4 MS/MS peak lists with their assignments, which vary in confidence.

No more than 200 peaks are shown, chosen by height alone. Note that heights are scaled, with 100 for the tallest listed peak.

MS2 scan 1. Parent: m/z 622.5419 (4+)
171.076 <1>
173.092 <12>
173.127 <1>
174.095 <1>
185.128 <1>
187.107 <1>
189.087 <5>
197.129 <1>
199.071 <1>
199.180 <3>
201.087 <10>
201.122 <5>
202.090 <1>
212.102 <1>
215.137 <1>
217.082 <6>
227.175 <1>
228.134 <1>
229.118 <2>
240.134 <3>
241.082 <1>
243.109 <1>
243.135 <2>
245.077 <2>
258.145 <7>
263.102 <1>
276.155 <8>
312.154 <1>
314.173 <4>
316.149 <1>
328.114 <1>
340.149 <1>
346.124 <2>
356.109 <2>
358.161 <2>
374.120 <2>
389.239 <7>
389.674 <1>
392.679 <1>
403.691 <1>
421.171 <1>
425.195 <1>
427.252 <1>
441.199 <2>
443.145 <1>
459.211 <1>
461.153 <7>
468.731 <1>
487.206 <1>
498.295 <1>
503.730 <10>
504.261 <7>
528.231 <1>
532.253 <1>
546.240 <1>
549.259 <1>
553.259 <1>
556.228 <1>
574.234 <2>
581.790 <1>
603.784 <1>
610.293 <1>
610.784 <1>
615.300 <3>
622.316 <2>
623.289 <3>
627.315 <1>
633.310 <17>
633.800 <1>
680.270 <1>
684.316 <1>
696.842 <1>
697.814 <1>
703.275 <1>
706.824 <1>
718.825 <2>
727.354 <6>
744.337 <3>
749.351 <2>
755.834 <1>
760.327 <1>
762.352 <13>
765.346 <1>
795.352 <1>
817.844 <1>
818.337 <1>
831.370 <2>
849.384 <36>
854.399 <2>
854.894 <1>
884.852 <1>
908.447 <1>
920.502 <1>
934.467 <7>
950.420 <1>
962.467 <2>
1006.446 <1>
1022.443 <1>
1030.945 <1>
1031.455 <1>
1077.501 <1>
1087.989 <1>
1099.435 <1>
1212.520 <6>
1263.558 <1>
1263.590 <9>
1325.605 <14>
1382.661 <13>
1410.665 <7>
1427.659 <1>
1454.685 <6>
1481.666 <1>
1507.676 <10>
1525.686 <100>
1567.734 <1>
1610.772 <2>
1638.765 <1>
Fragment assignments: [(276.155, "y2"), (389.239, "y3"), (633.310, "y5"), (762.352, "y6"), (849.384, "y7"), (425.195, "y7 2+"), (962.467, "y8"), (1077.501, "y9"), (817.844, "y14 2+"), (1030.945, "y18 2+"), (201.087, "b2"), (314.173, "b3"), (427.252, "b4"), (498.295, "b5"), (1006.446, "b9"), (1263.590, "b12"), (1410.665, "b13"), (1525.686, "b14"), (1638.765, "b15"), (258.145, "y2-H2O"), (615.300, "y5-H2O"), (744.337, "y6-H2O"), (831.370, "y7-H2O"), (603.784, "y10-H2O 2+"), (1022.443, "y18-NH3 2+"), (1507.676, "b14-H2O"), (173.092, "a2"), (1382.661, "a13"), (1610.772, "a15"), (173.127, "internal VT-CO"), (185.128, "internal LA"), (189.087, "internal SE-CO"), (199.071, "internal SE-H2O"), (199.180, "internal IL-CO"), (201.122, "internal VT"), (215.137, "internal EI-CO"), (217.082, "internal SE"), (227.175, "internal IL"), (228.134, "internal NL"), (229.118, "internal DI"), (243.109, "internal QN"), (243.135, "internal EI"), (245.077, "internal ED"), (263.102, "internal FD"), (316.149, "internal DIS"), (328.114, "internal SEE-H2O"), (340.149, "internal EDI-H2O"), (346.124, "internal SEE"), (356.109, "internal EED-H2O"), (358.161, "internal EDI"), (374.120, "internal EED"), (421.171, "internal TGFD"), (459.211, "internal ISEE"), (461.153, "internal SEED"), (487.206, "internal EEDI"), (174.095, "a2 isotope"), (202.090, "b2 isotope"), (1031.455, "y18 2+ isotope")]
Match: AEILAQNLDVTGFDISEEDIEK and a calcium ion in place of two protons (+37.947 Da), position not fixed by the fragments - highly likely

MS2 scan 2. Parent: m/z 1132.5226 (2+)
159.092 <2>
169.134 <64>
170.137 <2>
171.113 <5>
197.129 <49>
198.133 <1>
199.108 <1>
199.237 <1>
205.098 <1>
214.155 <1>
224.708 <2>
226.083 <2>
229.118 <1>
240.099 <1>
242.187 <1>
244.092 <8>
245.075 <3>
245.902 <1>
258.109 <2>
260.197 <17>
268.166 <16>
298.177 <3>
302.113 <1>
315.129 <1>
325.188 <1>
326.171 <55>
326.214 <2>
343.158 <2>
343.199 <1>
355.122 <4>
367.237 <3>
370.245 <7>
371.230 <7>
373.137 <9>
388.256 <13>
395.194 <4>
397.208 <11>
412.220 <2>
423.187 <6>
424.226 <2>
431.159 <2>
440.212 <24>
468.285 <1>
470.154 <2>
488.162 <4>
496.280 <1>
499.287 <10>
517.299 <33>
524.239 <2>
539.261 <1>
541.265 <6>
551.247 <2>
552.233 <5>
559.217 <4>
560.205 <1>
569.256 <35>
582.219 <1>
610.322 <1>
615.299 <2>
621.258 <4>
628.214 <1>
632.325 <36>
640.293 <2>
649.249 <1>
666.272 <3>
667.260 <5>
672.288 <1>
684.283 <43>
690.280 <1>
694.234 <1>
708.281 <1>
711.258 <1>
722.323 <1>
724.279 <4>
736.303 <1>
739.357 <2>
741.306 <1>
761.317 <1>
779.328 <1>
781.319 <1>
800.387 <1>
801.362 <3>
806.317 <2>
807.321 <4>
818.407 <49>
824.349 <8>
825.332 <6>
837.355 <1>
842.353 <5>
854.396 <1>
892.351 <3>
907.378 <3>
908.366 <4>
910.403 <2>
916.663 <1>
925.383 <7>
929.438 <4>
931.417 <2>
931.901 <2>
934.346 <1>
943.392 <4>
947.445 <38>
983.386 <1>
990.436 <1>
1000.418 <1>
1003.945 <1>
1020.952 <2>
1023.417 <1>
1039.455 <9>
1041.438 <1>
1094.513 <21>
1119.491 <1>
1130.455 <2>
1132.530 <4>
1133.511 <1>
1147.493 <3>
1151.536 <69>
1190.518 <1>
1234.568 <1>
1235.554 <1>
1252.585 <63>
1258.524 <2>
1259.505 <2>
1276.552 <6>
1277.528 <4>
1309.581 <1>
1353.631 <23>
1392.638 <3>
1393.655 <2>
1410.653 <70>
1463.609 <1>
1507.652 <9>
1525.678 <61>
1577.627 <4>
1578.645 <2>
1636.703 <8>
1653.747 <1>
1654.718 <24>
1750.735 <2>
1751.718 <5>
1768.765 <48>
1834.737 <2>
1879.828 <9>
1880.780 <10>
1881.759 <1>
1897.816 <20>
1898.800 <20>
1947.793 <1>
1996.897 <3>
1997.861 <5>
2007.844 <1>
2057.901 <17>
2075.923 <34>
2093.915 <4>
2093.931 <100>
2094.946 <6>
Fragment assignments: [(260.197, "y2"), (388.256, "y3"), (517.299, "y4"), (632.325, "y5"), (818.407, "y6"), (947.445, "y7"), (1094.513, "y8"), (1151.536, "y9"), (1252.585, "y10"), (1353.631, "y11"), (1410.653, "y12"), (1525.678, "y13"), (1654.718, "y14"), (1768.765, "y15"), (1897.816, "y16"), (2093.931, "y18"), (171.113, "b2"), (268.166, "b3"), (367.237, "b4"), (496.280, "b5"), (610.322, "b6"), (739.357, "b7"), (854.396, "b8"), (242.187, "y2-H2O"), (370.245, "y3-H2O"), (371.230, "y3-NH3"), (499.287, "y4-H2O"), (615.299, "y5-NH3"), (800.387, "y6-H2O"), (929.438, "y7-H2O"), (1234.568, "y10-H2O"), (1235.554, "y10-NH3"), (1392.638, "y12-H2O"), (1636.703, "y14-H2O"), (1880.780, "y16-NH3"), (990.436, "y17-NH3 2+"), (2075.923, "y18-H2O"), (837.355, "b8-NH3"), (468.285, "a5"), (1132.530, "precursor 2+"), (169.134, "internal VP-CO"), (197.129, "internal VP"), (205.098, "internal GF"), (226.083, "internal EN-H2O"), (229.118, "internal VE"), (240.099, "internal EQ-H2O"), (244.092, "internal EN"), (245.075, "internal ED"), (258.109, "internal EQ"), (302.113, "internal WD"), (326.171, "internal PVE"), (373.137, "internal ENE"), (431.159, "internal EWD"), (440.212, "internal PVEN"), (488.162, "internal ENED"), (559.217, "internal WDEQ"), (569.256, "internal PVENE"), (684.283, "internal PVENED"), (159.092, "immonium W"), (170.137, "internal VP-CO isotope"), (198.133, "internal VP isotope"), (2094.946, "y18 isotope")]
Match: AVPVENEDGTTGFEWDEQLK - almost certain

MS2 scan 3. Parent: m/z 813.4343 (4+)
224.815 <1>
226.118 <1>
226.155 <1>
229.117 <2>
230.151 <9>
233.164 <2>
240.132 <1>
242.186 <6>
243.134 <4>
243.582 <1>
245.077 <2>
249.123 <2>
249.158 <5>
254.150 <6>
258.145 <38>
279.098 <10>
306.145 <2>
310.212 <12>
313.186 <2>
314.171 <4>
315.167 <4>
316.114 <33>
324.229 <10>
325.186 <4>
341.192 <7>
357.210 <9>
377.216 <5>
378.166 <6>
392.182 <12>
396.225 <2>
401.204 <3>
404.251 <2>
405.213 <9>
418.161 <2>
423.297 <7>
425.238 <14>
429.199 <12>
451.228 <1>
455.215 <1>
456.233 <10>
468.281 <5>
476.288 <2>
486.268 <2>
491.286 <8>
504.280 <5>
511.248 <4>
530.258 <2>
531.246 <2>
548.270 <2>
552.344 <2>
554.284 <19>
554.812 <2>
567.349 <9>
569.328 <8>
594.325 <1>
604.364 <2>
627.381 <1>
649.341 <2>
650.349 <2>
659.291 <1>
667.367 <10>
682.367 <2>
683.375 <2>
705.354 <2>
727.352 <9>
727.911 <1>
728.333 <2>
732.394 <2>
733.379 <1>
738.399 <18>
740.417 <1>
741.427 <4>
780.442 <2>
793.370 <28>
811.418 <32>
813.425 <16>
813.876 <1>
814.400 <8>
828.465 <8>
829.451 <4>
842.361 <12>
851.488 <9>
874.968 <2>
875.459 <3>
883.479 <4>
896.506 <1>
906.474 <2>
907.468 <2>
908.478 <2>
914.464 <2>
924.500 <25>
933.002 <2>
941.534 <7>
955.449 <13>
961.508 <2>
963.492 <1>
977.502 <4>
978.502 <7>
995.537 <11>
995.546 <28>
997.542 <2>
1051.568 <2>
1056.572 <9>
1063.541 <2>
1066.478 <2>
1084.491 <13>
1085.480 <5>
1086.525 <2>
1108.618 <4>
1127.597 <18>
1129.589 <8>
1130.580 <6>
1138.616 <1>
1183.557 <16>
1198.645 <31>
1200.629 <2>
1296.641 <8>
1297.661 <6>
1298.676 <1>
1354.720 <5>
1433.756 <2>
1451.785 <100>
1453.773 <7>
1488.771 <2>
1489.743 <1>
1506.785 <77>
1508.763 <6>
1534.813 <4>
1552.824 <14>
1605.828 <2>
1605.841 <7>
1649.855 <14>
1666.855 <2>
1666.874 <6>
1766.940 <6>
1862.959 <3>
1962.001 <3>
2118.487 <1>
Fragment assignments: [(404.251, "y4"), (491.286, "y5"), (604.364, "y6"), (741.427, "y7"), (828.465, "y8"), (941.534, "y9"), (1056.572, "y10"), (1127.597, "y11"), (1198.645, "y12"), (1354.720, "y14"), (1451.785, "y15"), (1552.824, "y16"), (1666.874, "y17"), (883.479, "y18 2+"), (933.002, "y19 2+"), (258.145, "b2"), (468.281, "b4"), (567.349, "b5"), (682.367, "b6"), (811.418, "b7"), (924.500, "b8"), (995.537, "b9"), (1108.618, "b10"), (1433.756, "y15-H2O"), (1534.813, "y16-H2O"), (1649.855, "y17-NH3"), (874.968, "y18-NH3 2+"), (1962.001, "y20-H2O"), (1063.541, "y21-NH3 2+"), (1488.771, "y29-NH3 2+"), (240.132, "b2-H2O"), (906.474, "b8-H2O"), (1508.763, "b29-NH3 2+"), (230.151, "a2"), (896.506, "a8"), (229.117, "internal DL"), (243.134, "internal EL"), (245.077, "internal DE"), (254.150, "internal PGV"), (279.098, "internal YD"), (310.212, "internal PLV"), (313.186, "internal VVN"), (314.171, "internal ELA"), (315.167, "internal VNT"), (325.186, "internal PGVA"), (378.166, "internal YDV"), (392.182, "internal LYD"), (396.225, "internal PGVAA"), (425.238, "internal PLVD"), (429.199, "internal DELA"), (511.248, "internal PGVAAD"), (554.284, "internal PLVDE"), (667.367, "internal PLVDEL")]
Match: (+57.02)-LSPLVDELALYDVVNTPGVAADLSHISSVAK - more likely than not

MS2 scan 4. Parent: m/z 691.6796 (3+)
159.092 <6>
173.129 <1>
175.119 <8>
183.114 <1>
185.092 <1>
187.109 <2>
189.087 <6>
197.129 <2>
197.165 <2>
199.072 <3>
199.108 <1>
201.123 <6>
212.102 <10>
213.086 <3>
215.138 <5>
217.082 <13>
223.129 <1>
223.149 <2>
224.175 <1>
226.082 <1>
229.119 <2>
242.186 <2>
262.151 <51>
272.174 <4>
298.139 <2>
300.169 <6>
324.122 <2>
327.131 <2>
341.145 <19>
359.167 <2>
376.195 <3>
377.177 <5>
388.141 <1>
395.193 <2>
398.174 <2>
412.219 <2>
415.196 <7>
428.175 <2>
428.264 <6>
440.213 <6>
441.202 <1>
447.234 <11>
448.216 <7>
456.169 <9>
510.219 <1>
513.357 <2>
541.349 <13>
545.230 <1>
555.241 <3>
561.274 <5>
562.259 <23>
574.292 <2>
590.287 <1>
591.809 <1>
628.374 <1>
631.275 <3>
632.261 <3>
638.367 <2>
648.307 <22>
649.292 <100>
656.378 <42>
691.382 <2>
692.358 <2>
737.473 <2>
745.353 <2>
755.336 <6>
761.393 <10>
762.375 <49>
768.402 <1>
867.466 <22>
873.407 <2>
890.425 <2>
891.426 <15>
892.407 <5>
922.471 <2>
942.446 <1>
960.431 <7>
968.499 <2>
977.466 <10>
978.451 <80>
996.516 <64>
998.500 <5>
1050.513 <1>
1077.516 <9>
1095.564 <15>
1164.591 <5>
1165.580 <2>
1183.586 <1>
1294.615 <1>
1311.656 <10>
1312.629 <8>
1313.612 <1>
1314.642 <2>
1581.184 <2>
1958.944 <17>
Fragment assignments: [(175.119, "y1"), (262.151, "y2"), (377.177, "y3"), (448.216, "y4"), (562.259, "y5"), (649.292, "y6"), (762.375, "y7"), (891.426, "y8"), (978.451, "y9"), (1077.516, "y10"), (242.186, "b2"), (428.264, "b3"), (541.349, "b4"), (656.378, "b5"), (867.466, "b7"), (996.516, "b8"), (591.809, "b10 2+"), (1311.656, "b11"), (359.167, "y3-H2O"), (545.230, "y5-NH3"), (631.275, "y6-H2O"), (632.261, "y6-NH3"), (745.353, "y7-NH3"), (873.407, "y8-H2O"), (960.431, "y9-H2O"), (224.175, "b2-H2O"), (638.367, "b5-H2O"), (1164.591, "b10-H2O"), (1165.580, "b10-NH3"), (513.357, "a4"), (173.129, "internal IS-CO"), (183.114, "internal IS-H2O"), (185.092, "internal DP-CO"), (187.109, "internal VS"), (189.087, "internal SE-CO"), (199.072, "internal SE-H2O"), (201.123, "internal IS"), (212.102, "internal PN"), (213.086, "internal DP"), (217.082, "internal SE"), (229.119, "internal LD"), (272.174, "internal IW-CO"), (300.169, "internal IW"), (327.131, "internal DPN"), (341.145, "internal PNE"), (415.196, "internal WLD"), (440.213, "internal LDPN"), (456.169, "internal DPNE"), (159.092, "immonium W")]
Match: KIWLDPNEVSEISNAN(+0.98)SR - highly likely

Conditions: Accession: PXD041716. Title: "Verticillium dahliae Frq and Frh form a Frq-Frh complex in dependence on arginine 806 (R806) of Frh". The sample was obtained from Verticillium dahliae JR2. Digestion: trypsin. The mass spectrometer used for acquisition was Q Exactive HF. Where isotope peaks gave a fragment's charge, it was converted to its singly charged m/z.